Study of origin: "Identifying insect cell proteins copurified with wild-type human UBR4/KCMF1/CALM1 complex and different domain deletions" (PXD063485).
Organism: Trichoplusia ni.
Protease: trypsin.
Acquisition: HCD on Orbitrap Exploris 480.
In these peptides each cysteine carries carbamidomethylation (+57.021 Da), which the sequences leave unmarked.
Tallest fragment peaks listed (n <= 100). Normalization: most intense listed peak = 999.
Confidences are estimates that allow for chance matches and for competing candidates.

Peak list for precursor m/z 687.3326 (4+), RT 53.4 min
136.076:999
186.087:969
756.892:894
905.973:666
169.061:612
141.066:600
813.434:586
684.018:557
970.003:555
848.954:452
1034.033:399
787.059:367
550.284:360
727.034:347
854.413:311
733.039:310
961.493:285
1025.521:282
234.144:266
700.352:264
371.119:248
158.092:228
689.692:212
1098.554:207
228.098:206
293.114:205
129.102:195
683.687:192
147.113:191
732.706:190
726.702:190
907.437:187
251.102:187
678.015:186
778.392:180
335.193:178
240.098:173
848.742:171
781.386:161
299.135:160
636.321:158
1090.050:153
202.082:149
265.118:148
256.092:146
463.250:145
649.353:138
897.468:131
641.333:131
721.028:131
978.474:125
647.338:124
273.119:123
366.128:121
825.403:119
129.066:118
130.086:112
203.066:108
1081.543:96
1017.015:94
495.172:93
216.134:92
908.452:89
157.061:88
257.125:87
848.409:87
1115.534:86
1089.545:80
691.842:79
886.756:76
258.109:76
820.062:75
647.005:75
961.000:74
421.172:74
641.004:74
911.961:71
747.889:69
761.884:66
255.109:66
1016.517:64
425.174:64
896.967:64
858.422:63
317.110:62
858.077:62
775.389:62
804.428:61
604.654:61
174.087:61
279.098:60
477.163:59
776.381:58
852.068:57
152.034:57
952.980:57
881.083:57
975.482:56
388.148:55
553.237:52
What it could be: {"ANSDYEQQNAILQRHAEEVSGATSK": "almost certain"}
Molecular formula: C113H180N36O44
Error: +2.1 ppm
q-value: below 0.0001
Protein: High mobility group protein 20A (LOC113499039, A0A7E5W3G0)
Location: 262-286
Measured neutral mass: 2745.301 Da
Stretches of unproven order: A1-N2, G21-A22
Peaks accounted for:
imm. Y 136.076
b2 186.087
y14^2 756.892
y17^2 905.973
b2-NH3 169.061
y15^2 813.434
y18^2 970.003
y16^2 848.954
y19^2 1034.033
y21^3 787.059
y6 550.284
y23^3 854.413
y20^3+i 733.039
y18-NH3^2 961.493
y19-NH3^2 1025.521
y2 234.144
y13^2 700.352
b4-NH3 371.119
a2 158.092
y19^3 689.692
y20^2 1098.554
YE internal 293.114
y1-H2O 129.102
y1 147.113
y20^3 732.706
y9 907.437
DY-CO internal 251.102
y8 778.392
y3 335.193
EQ-H2O internal 240.098
y12^2 636.321
y20-NH3^2 1090.050
NS internal 202.082
YE-CO internal 265.118
b3-NH3 256.092
y5 463.250
y7 649.353
y17-NH3^2 897.468
y10 978.474
y18^3+i 647.338
b3 273.119
SDY internal 366.128
y22^3 825.403
GA internal 129.066
y1-NH3 130.086
SD internal 203.066
SDYE internal 495.172
y2-H2O 216.134
QQ internal 257.125
y11 1115.534
y20-H2O^2 1089.545
y13-NH3^2 691.842
EQ internal 258.109
y18^3 647.005
y18-H2O^2 961.000
YEQ internal 421.172
y14-H2O^2 747.889
b3-H2O 255.109
y17-H2O^2 896.967
NSD internal 317.110
y15-H2O^2 804.428
NS-CO internal 174.087
DY internal 279.098
b4 388.148